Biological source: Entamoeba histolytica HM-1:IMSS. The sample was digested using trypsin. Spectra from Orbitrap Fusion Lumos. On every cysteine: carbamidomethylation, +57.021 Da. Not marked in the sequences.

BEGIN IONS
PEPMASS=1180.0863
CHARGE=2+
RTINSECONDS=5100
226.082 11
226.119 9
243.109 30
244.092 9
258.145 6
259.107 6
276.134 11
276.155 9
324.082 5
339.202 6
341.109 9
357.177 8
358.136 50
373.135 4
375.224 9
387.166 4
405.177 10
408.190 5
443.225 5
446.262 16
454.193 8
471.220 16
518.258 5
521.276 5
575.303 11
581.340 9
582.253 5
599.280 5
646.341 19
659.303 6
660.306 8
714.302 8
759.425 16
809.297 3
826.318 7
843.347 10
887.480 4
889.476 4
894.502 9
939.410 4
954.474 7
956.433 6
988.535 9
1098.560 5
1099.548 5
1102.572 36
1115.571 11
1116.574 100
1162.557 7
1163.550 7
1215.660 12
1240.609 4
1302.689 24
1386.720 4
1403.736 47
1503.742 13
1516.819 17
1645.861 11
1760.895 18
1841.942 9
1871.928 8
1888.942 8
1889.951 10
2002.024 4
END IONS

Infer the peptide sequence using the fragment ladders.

The precursor at m/z 1180.0863, charge 2+, has a neutral mass of 2358.158 Da.

y series, reading in from the C-terminus, initial value water plus a proton (19.018):
y2 276.155: +257.137 = a gap (could be E + K, or R + T, in either order)
y3 375.224: +99.069 = V
y4 446.262: +71.038 = A
y5 575.303: +129.041 = E
y6 646.341: +71.038 = A
y7 759.425: +113.084 = L/I
y8 887.480: +128.055 = Q
y9 988.535: +101.055 = T
y10 1102.572: +114.037 = N
y11 1215.660: +113.088 = L/I
y12 1302.689: +87.029 = S
y13 1403.736: +101.047 = T
y14 1516.819: +113.083 = L/I
y15 1645.861: +129.042 = E
y16 1760.895: +115.034 = D
y17 1888.942: +128.047 = Q
y18 2002.024: +113.082 = L/I
Interval from the last y ion to the full peptide (MH+): 357.14 = an unassigned stretch

In the b series, reading runs from the N-terminus and begins at a proton (1.007):
b2 243.109: +242.102 = a gap (could be N + Q, in either order)
b3 358.136: +115.027 = D
b4 471.220: +113.084 = L/I
b5 599.280: +128.060 = Q
b6 714.302: +115.022 = D
b7 843.347: +129.045 = E
b8 956.433: +113.086 = L/I

From these steps alone: [242.102]DLQDELTSLNTQLAEAV[257.137]. Each L may be isoleucine.

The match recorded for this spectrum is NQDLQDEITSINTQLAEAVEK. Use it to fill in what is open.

- NQ: calculated 242.102, observed 242.102
- EK: calculated 257.138, observed 257.137
Total: 2358.155 Da calculated, 2358.158 Da from the precursor.

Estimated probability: 0.99
Ion assignments: 226.08 (b2-NH3) | 243.11 (b2) | 244.09 (int(QD)) | 258.15 (y2-H2O) | 276.16 (y2) | 341.11 (b3-NH3) | 357.18 (int(QDL)) | 358.14 (b3) | 373.14 (int(QDE)) | 375.22 (y3) | 443.23 (a4) | 446.26 (y4) | 454.19 (b4-NH3) | 471.22 (b4) | 575.30 (y5) | 582.25 (b5-NH3) | 599.28 (b5) | 646.34 (y6) | 714.30 (b6) | 759.43 (y7) | 826.32 (b7-NH3) | 843.35 (b7) | 887.48 (y8) | 939.41 (b8-NH3) | 956.43 (b8) | 988.54 (y9) | 1102.57 (y10) | 1215.66 (y11) | 1302.69 (y12) | 1386.72 (y13-NH3) | 1403.74 (y13) | 1516.82 (y14) | 1645.86 (y15) | 1760.90 (y16) | 1871.93 (y17-NH3) | 1888.94 (y17) | 1889.95 (y17 isotope) | 2002.02 (y18)